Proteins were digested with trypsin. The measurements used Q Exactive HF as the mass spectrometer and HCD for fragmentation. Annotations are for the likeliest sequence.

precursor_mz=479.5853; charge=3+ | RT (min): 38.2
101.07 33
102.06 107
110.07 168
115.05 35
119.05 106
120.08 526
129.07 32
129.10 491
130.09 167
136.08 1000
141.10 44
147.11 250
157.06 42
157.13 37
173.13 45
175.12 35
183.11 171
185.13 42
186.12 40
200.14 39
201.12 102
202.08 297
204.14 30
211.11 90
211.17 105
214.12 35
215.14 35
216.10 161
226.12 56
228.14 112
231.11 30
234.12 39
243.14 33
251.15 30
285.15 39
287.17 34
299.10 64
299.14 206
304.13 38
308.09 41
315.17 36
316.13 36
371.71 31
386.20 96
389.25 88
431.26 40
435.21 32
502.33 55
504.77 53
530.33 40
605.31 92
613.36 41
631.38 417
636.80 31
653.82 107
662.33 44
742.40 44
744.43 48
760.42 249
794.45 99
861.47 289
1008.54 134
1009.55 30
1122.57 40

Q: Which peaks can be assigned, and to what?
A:
102.06 imm(E)
120.08 imm(F)
129.10 y1-18
130.09 y1-17
147.11 y1
200.14 a2
202.08 internal NS
211.11 b2-17
228.14 b2
287.17 a3
315.17 b3
316.13 internal NSN
371.71 y6-18(2+)
389.25 y3
502.33 y4
504.77 y8(2+)
605.31 y10(2+)
613.36 y5-18
631.38 y5
653.82 y11-17(2+)
662.33 y11(2+)
760.42 y6
861.47 y7
1008.54 y8
1122.57 y9

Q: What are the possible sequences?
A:
1. LNSNFTEELNKK	99%

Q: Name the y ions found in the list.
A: y1, y3, y4, y5, y6, y7, y8, y9, y10 and y11.